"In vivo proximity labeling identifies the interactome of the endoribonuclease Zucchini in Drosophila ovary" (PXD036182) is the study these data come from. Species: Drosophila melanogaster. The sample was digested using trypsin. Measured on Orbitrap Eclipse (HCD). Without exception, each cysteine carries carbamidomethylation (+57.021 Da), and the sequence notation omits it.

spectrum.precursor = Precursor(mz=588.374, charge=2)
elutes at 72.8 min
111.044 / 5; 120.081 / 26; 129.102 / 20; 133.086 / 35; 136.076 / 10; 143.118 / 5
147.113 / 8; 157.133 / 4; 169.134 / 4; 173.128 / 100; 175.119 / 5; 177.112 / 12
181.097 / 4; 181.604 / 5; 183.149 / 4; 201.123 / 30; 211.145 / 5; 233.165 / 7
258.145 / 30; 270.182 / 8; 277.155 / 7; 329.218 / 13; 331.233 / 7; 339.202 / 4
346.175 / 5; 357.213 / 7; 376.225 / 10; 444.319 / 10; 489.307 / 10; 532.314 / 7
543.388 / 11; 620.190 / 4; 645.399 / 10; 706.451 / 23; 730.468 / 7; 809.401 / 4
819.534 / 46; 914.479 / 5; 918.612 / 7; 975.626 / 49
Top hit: SLGVLYVLLAK
How sure: confident
Modified residues: none
Bond coverage: 8 of 10
Residues whose order the peaks leave open: S1-L2, L9-A10
Explained peaks: y1 +K 147.113, y3 +LA 331.233, y4 +L 444.319, y5 +V 543.388, y6 +Y 706.451, y7 +L 819.534, y8 +V 918.612, y9 +G 975.626, b2 +SL 201.123, b3 +G 258.145, b4 +V 357.213, y1-H2O 129.102, b4-H2O 339.202, a2 173.128, a4 329.218, internal LGV 270.182, internal LY 277.155, internal VLY 376.225, internal LYVL 489.307, Y immonium 136.076